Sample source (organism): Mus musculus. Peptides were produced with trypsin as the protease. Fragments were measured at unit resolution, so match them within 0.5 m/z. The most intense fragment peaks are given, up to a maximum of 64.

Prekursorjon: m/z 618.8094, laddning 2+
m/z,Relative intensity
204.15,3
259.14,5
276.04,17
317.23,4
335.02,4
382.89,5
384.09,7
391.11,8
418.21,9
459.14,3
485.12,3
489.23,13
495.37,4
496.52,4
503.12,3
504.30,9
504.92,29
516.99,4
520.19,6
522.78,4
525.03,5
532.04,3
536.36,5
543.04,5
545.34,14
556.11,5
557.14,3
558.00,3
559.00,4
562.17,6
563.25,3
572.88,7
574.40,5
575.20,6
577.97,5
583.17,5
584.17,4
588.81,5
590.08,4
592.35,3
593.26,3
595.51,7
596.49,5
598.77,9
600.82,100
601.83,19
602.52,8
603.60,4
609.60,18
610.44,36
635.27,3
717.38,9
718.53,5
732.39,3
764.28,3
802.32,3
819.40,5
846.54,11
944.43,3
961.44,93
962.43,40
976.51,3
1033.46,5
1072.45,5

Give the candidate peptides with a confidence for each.
#1 FQDEDLATLGK: very high, 99%

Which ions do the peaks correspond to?
204.15 is y2+, 259.14 is b2-NH3+, 276.04 is b2+, 317.23 is y3+, 391.11 is b3+, 418.21 is y4+, 489.23 is y5+, 503.12 is b4-NH3+, 520.19 is b4+, 545.34 is y10++, 609.60 is p-H2O++, 635.27 is b5+, 717.38 is y7+, 718.53 is y7+ isotope, 802.32 is b7-NH3+, 819.40 is b7+, 846.54 is y8+, 944.43 is y9-NH3+, 961.44 is y9+, 962.43 is y9+ isotope, 1033.46 is b9+

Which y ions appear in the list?
y2, y3, y4, y5, y7, y8, y9 and y10.

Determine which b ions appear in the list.
b2, b3, b4, b5, b7 and b9.